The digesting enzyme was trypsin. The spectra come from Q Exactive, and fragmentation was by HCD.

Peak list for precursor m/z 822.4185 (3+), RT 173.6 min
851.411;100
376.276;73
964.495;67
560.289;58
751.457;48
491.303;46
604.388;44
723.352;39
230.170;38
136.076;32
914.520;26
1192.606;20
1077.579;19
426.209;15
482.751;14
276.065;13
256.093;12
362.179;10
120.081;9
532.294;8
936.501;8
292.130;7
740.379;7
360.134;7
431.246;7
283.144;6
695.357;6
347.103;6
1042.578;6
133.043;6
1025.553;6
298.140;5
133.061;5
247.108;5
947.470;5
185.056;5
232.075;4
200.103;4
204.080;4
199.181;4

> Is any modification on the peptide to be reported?
Yes, the peptide bears a TMT 6/10/11-plex tag on the N-terminus, carbamidomethylation on C9 and a TMT 6/10/11-plex tag on K16.

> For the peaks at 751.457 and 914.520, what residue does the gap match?
Difference 163.063, in line with tyrosine (Y) (residue mass 163.063).

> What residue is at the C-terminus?
It is lysine (K).

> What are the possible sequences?
1. (tmt)-SNEYQLIDC(cam)AQYFLDK(tmt) [0.99]

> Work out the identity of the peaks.
imm. F at 120.081 | imm. C(cam) at 133.043 | imm. Y at 136.076 | AQ internal at 200.103 | C(cam)A-CO internal at 204.080 | cleaved tag at 230.170 | C(cam)A internal at 232.075 | DC(cam) internal at 276.065 | YQ internal at 292.130 | DC(cam)A internal at 347.103 | C(cam)AQ internal at 360.134 | y(1) at 376.276 | b(2) at 431.246 | y(2) at 491.303 | a(3) at 532.294 | b(3) at 560.289 | y(3) at 604.388 | a(4) at 695.357 | b(4) at 723.352 | y(4) at 751.457 | b(5) at 851.411 | y(5) at 914.520 | a(6) at 936.501 | b(6)-NH3 at 947.470 | b(6) at 964.495 | y(6)-NH3 at 1025.553 | y(6) at 1042.578 | b(7) at 1077.579 | b(8) at 1192.606

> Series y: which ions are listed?
y1, y2, y3, y4, y5 and y6.

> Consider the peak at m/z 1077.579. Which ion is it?
The identity of the m/z 1077.579 peak is b(7): the first 7 residues (SNEYQLI), charge 1+.

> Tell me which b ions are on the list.
b2, b3, b4, b5, b6, b7 and b8.

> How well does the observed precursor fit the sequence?
The expected m/z is 822.4189, making the error -0.5 ppm.